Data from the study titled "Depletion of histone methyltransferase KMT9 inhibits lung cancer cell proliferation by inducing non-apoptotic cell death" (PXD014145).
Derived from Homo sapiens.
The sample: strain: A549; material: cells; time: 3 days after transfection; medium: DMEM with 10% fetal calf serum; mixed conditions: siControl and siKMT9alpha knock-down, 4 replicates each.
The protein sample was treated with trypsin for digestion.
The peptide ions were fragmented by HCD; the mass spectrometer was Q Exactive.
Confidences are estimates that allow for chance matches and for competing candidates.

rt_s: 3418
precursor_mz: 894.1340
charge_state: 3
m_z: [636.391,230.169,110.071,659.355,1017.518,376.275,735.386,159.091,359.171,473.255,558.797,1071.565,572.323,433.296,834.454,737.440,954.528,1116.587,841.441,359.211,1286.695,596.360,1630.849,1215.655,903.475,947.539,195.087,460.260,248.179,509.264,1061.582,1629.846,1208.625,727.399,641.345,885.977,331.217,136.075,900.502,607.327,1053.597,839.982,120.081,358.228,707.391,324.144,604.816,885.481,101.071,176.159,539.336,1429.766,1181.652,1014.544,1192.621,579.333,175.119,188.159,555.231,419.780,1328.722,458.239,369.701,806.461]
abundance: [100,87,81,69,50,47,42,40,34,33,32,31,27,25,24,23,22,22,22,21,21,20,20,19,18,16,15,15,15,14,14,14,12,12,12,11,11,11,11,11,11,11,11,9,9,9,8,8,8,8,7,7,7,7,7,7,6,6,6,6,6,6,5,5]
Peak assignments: 376.275 = y1 +K[TMT6plex]; 539.336 = y2 +Y; 636.391 = y3 +P; 737.440 = y4 +T; 900.502 = y5 +Y; 1014.544 = y6 +N; 1071.565 = y7 +G; 1208.625 = y8 +H; 604.816 = y8(2+); 358.228 = b1 +[TMT6plex]-Q; 473.255 = b2 +D; 572.323 = b3 +V; 659.355 = b4 +S; 903.475 = b6 +PF; 1017.518 = b7 +N; 1116.587 = b8 +V; 1215.655 = b9 +V; 1286.695 = b10 +A; 641.345 = b4-H2O; 195.087 = internal-HG; 324.144 = internal-WH; 359.171 = internal-PFN; 458.239 = internal-PFNV; 101.071 = immonium Q; 110.071 = immonium H; 120.081 = immonium F; 136.075 = immonium Y; 159.091 = immonium W; 230.169 = tag ion
Peptide candidates: {"[TMT6plex]-QDVSPFNVVAWHGNYTPYK[TMT6plex]": "99%"}
Mods: a TMT 6/10/11-plex tag on the N-terminus and a TMT 6/10/11-plex tag on K19
Formula: C120[13C]8H184N28[15N]2O33
Monoisotopic mass: 2679.3851 Da
Precursor error: -1.8 ppm
Matched intensity: 63%
From protein: Homogentisate 1,2-dioxygenase (HGD, Q93099)
Residues: 258-276
Organism: Homo sapiens
Order not shown by the fragments: P5-F6